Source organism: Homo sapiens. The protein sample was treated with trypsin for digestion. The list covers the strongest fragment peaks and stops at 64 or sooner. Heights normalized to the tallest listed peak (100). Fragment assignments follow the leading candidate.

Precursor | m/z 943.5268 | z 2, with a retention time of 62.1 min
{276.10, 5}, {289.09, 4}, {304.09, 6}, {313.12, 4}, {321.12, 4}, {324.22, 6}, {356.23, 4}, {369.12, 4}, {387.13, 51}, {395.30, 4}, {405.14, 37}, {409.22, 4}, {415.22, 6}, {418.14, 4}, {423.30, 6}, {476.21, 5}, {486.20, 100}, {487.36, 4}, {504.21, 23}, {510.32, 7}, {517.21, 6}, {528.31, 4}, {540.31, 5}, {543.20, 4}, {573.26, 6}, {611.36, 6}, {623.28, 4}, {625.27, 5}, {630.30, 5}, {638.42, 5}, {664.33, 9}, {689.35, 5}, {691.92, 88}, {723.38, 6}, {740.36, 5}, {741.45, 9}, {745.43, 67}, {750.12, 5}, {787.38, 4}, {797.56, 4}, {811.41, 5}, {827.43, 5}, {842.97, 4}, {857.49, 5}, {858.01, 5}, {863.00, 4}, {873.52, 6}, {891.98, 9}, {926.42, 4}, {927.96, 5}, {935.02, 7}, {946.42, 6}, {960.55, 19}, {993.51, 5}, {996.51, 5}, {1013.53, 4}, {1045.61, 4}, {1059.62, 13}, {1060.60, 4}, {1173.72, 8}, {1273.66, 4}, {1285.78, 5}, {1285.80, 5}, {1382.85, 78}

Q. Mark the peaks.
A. y7 = 745.43, y8 +K = 873.52, y9 +S = 960.55, y10 +V = 1059.62, y12 +IL = 1285.78, y13 +P = 1382.85, y13(2+) = 691.92, y14(2+) +V = 741.45, y16(2+) +MT = 857.49, b2 +(+57.02)-DM = 304.09, b3 +T = 405.14, b4 +V = 504.21, b7 +PIL = 827.43, b9 +VS = 1013.53, b3-H2O = 387.13, b4-H2O = 486.20, a2 = 276.10, a4 = 476.21, precursor-NH3(2+) = 935.02, int. PIL = 324.22, int. PILVS = 510.32, int. PILVSK = 638.42

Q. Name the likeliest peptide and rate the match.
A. (+57.02)-DMTVPILVSKPPVFTGK
Conf.: very likely, 90%